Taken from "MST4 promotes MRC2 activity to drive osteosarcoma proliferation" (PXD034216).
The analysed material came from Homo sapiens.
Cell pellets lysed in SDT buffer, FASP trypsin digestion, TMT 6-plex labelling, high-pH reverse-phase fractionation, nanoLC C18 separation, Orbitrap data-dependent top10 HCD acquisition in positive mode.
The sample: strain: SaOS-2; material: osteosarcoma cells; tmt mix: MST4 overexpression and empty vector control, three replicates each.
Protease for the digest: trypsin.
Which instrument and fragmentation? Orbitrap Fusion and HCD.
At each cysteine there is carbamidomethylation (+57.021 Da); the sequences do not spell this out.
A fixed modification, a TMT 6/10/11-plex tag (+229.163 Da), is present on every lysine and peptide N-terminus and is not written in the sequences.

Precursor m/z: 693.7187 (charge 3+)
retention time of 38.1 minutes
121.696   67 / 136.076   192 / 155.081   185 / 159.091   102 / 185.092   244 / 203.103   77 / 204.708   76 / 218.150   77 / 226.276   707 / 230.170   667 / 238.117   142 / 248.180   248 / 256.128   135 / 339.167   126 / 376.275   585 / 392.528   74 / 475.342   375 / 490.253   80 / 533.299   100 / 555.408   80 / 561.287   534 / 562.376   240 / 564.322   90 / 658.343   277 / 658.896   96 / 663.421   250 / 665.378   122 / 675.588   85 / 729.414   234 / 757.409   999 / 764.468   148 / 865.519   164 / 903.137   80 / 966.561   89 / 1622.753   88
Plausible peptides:
* EMAPVPGTTTTTTSVK, near certain, 99%
PTMs: only the fixed ones
Molecular formula: C84[13C]8H157N19[15N]2O30S
Calculated mass: 2078.1335 Da
Bond coverage: 11 of 15
Observed mass: 2078.134 Da
Stretches of unproven order: E1-M2, P6-T9
Interpreted peaks:
y1+ 376.275
y2+ 475.342
y3+ 562.376
y4+ 663.421
y5+ 764.468
y6+ 865.519
y7+ 966.561
b2+ 490.253
b3+ 561.287
b4+ 658.343
b5+ 757.409
a3+ 533.299
a5+ 729.414
internal PG 155.081
internal TT-H2O 185.092
internal TT 203.103
internal PGT-H2O 238.117
internal PGT 256.128
whole tag 230.170